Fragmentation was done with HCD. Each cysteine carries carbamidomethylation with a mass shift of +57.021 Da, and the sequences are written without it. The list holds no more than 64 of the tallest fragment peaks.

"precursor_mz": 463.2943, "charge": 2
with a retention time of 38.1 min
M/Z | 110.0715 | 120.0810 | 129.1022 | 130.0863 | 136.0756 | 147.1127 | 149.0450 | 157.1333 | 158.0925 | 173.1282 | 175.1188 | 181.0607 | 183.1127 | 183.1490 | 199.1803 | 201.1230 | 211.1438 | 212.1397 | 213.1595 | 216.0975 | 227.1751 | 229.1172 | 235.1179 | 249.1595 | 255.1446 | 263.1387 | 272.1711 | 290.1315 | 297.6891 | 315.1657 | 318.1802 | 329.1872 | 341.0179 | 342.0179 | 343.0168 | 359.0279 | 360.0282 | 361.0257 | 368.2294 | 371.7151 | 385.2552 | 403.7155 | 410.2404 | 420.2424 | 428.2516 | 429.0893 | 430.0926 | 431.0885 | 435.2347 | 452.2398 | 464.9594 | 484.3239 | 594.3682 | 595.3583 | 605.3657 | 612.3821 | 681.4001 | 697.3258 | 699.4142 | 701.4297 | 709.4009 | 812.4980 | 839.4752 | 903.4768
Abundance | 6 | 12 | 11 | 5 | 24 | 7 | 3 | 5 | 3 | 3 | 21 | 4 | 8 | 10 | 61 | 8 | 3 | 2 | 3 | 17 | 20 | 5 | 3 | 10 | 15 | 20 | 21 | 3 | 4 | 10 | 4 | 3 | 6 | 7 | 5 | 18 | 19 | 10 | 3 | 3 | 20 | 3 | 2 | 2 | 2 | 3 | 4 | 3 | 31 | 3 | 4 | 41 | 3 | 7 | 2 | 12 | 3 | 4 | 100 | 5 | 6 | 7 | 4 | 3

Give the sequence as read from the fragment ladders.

A precursor at m/z 463.2943 with charge 2+ means a neutral mass of 924.574 Da.

Starting from water plus a proton (19.018), the y series reads from the C-terminus:
y1 175.1188: +156.1010 = R
y2 272.1711: +97.0523 = P
y3 385.2552: +113.0841 = L/I
y4 484.3239: +99.0687 = V
y5 612.3821: +128.0582 = Q
y6 699.4142: +87.0321 = S
y7 812.4980: +113.0838 = L/I
Beyond the last y ion, up to the whole peptide (MH+): 113.08 = L/I

LLSQVLPR, calculated mass 924.576 Da, is the peptide that was matched. The steps do not tell L from I, so the letters chosen there are not shown by the ladders.

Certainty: 99%
Fragment annotation: 175.1188 (y1); 272.1711 (y2); 385.2552 (y3); 484.3239 (y4); 612.3821 (y5); 699.4142 (y6); 812.4980 (y7); 227.1751 (b2); 158.0925 (y1-NH3); 255.1446 (y2-NH3); 368.2294 (y3-NH3); 595.3583 (y5-NH3); 681.4001 (y6-H2O); 199.1803 (a2); 173.1282 (int(LS-CO)); 183.1127 (int(LS-H2O)); 183.1490 (int(LP-CO)); 201.1230 (int(LS)); 211.1438 (int(LP)); 213.1595 (int(VL)); 216.0975 (int(SQ)); 315.1657 (int(SQV)); 428.2516 (int(LSQV))